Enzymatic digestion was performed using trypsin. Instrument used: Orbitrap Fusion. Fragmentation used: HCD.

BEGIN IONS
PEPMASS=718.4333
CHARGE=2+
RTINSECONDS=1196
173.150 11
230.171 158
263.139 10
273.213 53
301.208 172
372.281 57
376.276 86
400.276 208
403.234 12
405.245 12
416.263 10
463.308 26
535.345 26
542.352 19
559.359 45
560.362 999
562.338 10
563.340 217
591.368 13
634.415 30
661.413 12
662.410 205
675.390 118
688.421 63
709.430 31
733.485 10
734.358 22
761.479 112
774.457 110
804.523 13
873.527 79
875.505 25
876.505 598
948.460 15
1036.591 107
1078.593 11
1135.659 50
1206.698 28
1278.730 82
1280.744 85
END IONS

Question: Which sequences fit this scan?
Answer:
  [TMT6plex]-AVYVVDPSK[TMT6plex] 0.99

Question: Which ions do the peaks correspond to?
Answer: y1 = 376.276; y2 = 463.308; y3 = 560.362; y4 = 675.390; y5 = 774.457; y6 = 873.527; y7 = 1036.591; y8 = 1135.659; b1 = 301.208; b2 = 400.276; b3 = 563.340; b4 = 662.410; b5 = 761.479; b6 = 876.505; y3-18 = 542.352; a1 = 273.213; a2 = 372.281; a3 = 535.345; a4 = 634.415; a5 = 733.485; parent-18^2+ = 709.430; internal-VY = 263.139; intact tag = 230.171

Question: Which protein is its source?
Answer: Mastigoneme-like protein (Q8LRM7), residues 260 to 268; it is shared, with other genes numbering 1.